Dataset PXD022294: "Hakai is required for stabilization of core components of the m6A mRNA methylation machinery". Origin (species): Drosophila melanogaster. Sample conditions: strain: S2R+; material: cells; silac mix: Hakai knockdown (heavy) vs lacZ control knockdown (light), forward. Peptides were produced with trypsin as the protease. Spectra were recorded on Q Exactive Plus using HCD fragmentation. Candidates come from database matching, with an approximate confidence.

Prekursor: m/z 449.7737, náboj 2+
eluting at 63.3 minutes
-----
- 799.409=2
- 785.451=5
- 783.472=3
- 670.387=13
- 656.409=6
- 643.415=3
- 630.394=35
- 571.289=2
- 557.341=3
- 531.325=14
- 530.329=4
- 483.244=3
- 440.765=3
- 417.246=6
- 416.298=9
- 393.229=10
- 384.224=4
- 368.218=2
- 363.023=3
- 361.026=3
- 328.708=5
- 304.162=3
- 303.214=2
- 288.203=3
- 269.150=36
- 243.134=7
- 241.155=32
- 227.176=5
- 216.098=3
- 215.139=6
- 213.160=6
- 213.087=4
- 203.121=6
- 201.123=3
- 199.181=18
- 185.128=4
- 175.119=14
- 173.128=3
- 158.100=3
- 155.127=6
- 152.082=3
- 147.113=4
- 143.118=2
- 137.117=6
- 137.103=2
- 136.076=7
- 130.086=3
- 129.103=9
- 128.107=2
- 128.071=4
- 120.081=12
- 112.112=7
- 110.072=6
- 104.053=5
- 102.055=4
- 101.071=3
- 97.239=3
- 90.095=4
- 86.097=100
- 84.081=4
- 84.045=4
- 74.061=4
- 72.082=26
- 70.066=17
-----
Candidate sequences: not identified